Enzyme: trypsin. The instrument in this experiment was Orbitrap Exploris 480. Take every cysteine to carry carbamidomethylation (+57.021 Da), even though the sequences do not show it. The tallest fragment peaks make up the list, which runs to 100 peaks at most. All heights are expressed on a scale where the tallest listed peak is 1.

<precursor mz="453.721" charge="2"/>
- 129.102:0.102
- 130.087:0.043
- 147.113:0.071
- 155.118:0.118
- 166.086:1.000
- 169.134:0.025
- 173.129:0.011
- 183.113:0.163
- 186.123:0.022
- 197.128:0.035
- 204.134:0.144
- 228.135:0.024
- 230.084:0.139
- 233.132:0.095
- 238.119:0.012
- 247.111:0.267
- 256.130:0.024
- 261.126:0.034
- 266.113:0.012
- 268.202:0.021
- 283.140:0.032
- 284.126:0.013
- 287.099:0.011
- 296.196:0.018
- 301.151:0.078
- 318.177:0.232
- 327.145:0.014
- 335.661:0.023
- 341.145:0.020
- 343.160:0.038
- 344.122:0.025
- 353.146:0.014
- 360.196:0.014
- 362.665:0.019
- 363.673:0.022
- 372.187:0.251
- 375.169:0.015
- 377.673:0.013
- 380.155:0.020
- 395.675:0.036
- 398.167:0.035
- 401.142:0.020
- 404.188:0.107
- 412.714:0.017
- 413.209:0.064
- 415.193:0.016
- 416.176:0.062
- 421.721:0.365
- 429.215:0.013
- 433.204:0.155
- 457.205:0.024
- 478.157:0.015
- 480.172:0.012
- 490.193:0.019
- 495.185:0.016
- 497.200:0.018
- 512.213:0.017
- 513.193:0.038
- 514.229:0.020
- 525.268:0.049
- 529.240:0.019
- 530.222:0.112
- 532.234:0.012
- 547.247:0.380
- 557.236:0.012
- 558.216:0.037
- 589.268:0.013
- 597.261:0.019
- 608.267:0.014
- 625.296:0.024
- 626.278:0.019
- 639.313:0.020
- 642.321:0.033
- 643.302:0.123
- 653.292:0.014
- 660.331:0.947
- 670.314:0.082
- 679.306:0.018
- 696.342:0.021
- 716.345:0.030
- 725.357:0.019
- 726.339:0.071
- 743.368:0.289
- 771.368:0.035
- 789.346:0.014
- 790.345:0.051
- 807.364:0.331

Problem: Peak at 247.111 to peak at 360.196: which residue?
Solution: They sit 113.085 apart, and that matches leucine or isoleucine (L/I) (residue mass 113.084).

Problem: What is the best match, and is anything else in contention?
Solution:
  VM(ox)LNDNGK [high, 99%]

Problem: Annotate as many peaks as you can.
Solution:
660.331 y6
547.247 y5
421.721 precursor-CH4SO²⁺
807.364 y7
743.368 y7-CH4SO
247.111 b2
372.187 y7-CH4SO²⁺
318.177 y3
183.113 b2-CH4SO
433.204 y4
204.134 y2
643.302 y6-NH3
530.222 y5-NH3
404.188 y7²⁺
129.102 y1-H2O
233.132 int(M(ox)L-CO)
301.151 y3-NH3
147.113 y1
416.176 y4-NH3
790.345 y7-NH3
525.268 b5-CH4SO
130.087 y1-NH3
343.160 int(LND)
395.675 y7-NH3²⁺
261.126 int(M(ox)L)
642.321 y6-H2O
344.122 int(NDN)
457.205 int(LNDN)
228.135 int(LN)
186.123 y2-H2O
401.142 int(NDNG)
639.313 b6-CH4SO
529.240 y5-H2O
490.193 int(M(ox)LND)
296.196 b3-CH4SO
415.193 y4-H2O
375.169 int(M(ox)LN)
360.196 b3
589.268 b5
287.099 int(DNG)

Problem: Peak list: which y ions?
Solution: y1, y2, y3, y4, y5, y6 and y7.